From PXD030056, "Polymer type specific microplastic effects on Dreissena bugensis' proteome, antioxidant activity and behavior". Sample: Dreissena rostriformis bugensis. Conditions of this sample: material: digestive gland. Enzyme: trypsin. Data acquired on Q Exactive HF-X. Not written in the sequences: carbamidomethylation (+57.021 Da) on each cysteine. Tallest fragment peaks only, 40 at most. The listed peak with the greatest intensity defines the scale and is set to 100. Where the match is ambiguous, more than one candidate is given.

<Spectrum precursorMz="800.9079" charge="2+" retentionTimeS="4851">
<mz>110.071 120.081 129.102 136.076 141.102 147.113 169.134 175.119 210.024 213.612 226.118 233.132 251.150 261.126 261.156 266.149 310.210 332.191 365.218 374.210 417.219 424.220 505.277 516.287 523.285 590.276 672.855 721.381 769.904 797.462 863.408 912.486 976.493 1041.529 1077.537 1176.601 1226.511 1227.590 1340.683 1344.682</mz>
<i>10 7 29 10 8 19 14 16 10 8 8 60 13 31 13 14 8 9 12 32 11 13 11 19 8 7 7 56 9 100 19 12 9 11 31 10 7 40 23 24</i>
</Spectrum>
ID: M(ox)ILGEEDPAIVQNR
Match confidence: 90%
Modified residues: oxidation on M1
Monoisotopic mass: 1599.7927 Da
Precursor error: +5.4 ppm
Backbone bonds with an ion: 8 of 13
Order not fixed by the main ion series: M1-I2, G4-E5, P8-I10, Q12-N13
Explained peaks: y1+ (175.119), y3+ (417.219), y4+ (516.287), y7+ (797.462), y8+ (912.486), y9+ (1041.529), y11+ (1227.590), y12+ (1340.683), b2+ (261.126), b3+ (374.210), b3-CH4SO+ (310.210), a2+ (233.132)